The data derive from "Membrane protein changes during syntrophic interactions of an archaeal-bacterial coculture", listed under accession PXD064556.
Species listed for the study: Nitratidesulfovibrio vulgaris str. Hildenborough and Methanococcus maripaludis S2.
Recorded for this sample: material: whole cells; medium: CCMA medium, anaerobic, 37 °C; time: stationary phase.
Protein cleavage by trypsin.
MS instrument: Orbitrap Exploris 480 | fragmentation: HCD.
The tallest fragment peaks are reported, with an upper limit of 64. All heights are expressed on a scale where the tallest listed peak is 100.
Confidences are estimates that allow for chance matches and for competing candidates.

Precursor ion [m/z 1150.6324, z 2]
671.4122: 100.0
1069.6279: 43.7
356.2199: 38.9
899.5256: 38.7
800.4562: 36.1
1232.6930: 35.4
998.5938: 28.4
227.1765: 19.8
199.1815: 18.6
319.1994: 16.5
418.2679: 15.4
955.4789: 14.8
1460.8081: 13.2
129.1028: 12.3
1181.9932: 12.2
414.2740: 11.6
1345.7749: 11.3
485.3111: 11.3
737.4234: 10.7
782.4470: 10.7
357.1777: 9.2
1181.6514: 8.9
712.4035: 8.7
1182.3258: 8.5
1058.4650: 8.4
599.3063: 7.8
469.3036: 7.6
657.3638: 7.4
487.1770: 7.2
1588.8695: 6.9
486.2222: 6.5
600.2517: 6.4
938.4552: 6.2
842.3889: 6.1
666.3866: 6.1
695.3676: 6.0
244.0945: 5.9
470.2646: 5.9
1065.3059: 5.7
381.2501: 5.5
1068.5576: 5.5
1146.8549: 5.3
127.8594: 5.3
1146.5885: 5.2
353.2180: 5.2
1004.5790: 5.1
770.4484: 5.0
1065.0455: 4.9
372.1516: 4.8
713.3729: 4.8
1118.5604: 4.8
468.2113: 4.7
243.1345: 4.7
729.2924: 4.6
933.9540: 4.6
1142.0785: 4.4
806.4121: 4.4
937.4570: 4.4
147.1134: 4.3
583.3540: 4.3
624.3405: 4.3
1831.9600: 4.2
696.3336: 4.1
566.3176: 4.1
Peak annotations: 147.1134 = y1 +K, 319.1994 = y3 +TA, 418.2679 = y4 +V, 671.4122 = y7 +PGV, 800.4562 = y8 +E, 899.5256 = y9 +V, 998.5938 = y10 +V, 1069.6279 = y11 +A, 1232.6930 = y12 +Y, 1345.7749 = y13 +L, 1460.8081 = y14 +D, 1588.8695 = y15 +Q, 1831.9600 = y17 +NE, 227.1765 = b2 +II, 356.2199 = b3 +E, 469.3036 = b4 +I, 583.3540 = b5 +N, 955.4789 = b8 +EQD, 1068.5576 = b9 +L, 129.1028 = y1-H2O, 782.4470 = y8-H2O, 566.3176 = b5-NH3, 695.3676 = b6-NH3, 938.4552 = b8-NH3, 199.1815 = a2, 243.1345 = internal IE, 244.0945 = internal NE, 353.2180 = internal PGVV, 357.1777 = internal EIN, 372.1516 = internal NEQ, 470.2646 = internal IEIN, 486.2222 = internal EINE, 487.1770 = internal NEQD
Putative IDs:
1) IIEINEQDLYAVVEPGVVTAK - secure
Chemical formula: C104H170N24O34; Theoretical neutral mass: 2299.2311 Da; Error: +8.3 ppm; Share of listed intensity explained: 73%; Bonds covered: 16 of 20; Source protein: Glycolate oxidase, subunit GlcD (glcD, Q726S9); Taxon: Nitratidesulfovibrio vulgaris; Measured neutral mass: 2299.250 Da; Residues whose order the peaks leave open: P15-V17, T19-A20